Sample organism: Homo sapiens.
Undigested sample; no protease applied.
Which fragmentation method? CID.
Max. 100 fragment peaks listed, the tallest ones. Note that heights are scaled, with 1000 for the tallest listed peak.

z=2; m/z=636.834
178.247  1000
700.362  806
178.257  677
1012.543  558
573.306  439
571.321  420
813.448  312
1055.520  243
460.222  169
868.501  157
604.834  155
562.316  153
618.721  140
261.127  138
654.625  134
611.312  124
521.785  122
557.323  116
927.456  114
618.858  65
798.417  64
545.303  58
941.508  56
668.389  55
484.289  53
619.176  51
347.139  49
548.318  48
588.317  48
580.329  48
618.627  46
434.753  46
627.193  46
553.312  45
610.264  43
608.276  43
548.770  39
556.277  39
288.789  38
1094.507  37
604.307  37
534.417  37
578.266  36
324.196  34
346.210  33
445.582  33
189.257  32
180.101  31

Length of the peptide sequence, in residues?
11 amino acid residues.

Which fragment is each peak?
346.210	y3 +QKA
700.362	y6 +PQE
813.448	y7 +L
941.508	y8 +Q
1012.543	y9 +A
261.127	b2 +IM[+15.9949]
460.222	b4 +AQ
573.306	b5 +L
798.417	b7 +PQ
927.456	b8 +E
1055.520	b9 +Q
556.277	b5-NH3
604.834	p-CH4SO 2+
347.139	internal M[+15.9949]AQ
611.312	internal PQEQK

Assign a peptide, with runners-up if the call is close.
IM[+15.9949]AQLPQEQKA (0.99)